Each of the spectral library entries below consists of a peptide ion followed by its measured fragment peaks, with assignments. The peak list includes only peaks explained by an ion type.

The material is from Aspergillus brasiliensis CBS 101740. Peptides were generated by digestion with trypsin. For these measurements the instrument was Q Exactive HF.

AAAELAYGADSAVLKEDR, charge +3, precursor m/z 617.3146
-----
136.075, 69 [Y immonium]
143.081, 100 [b2]
157.133, 8 [internal LA-CO]
173.092, 18 [internal AE-CO]
175.119, 46 [y1]
185.128, 14 [internal LA]
201.087, 64 [internal AE]
207.112, 35 [internal AY-CO]
214.118, 57 [b3]
221.092, 18 [internal YG]
235.105, 16 [internal AY]
243.134, 15 [internal EL]
272.123, 25 [internal AAE]
290.145, 25 [y2]
292.128, 22 [internal AYG]
296.159, 10 [internal AEL-H2O]
314.171, 38 [internal AEL]
315.167, 16 [a4]
325.151, 8 [b4-H2O]
343.160, 31 [b4]
385.208, 16 [internal AAEL]
407.157, 22 [internal YGAD]
419.187, 28 [y3]
428.251, 13 [a5]
456.246, 12 [b5]
459.253, 20 [y8++]
516.766, 12 [y9++]
547.285, 37 [y4]
552.287, 19 [y10++]
580.798, 83 [y11++]
660.365, 72 [y5]
662.330, 80 [y12++]
697.849, 64 [y13++]
754.385, 28 [y14++]
759.434, 46 [y6]
830.467, 31 [y7]
917.509, 46 [y8]
1032.533, 48 [y9]
1103.556, 22 [y10]
1160.589, 87 [y11]
1323.654, 28 [y12]
1394.701, 13 [y13]
-----
ID confidence: 0.99